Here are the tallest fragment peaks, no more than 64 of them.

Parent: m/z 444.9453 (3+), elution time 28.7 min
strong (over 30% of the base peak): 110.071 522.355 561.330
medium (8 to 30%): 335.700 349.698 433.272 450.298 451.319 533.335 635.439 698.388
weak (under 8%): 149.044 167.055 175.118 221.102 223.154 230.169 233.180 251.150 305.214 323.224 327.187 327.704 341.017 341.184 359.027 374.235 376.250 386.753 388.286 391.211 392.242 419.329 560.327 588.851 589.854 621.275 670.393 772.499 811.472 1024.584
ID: (+304.21)-AGQHIAK(+304.21)
Posterior probability: 99%
Competing matches: none
Calculated monoisotopic mass: 1331.8171 Da
Precursor error: -2.2 ppm
Matched intensity: 80%
Bond coverage: 6 of 6
Measured neutral mass: 1331.814 Da
Cleavage: one end was not made by the enzyme
Peak identities: 110.071 = imm(H), 561.330 = b(3), 522.355 = y(2), 451.319 = y(1), 533.335 = a(3), 349.698 = b(4)²⁺, 433.272 = b(2), 635.439 = y(3), 698.388 = b(4), 305.214 = whole tag, 376.250 = b(1), 223.154 = internal HI-CO, 670.393 = a(4), 341.184 = b(4)-NH3²⁺, 251.150 = internal HI, 772.499 = y(4), 811.472 = b(5), 386.753 = y(4)²⁺

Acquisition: The analysed material came from Homo sapiens. Proteins were proteolysed with trypsin. Fragmentation by HCD; spectra measured on Orbitrap Exploris 480.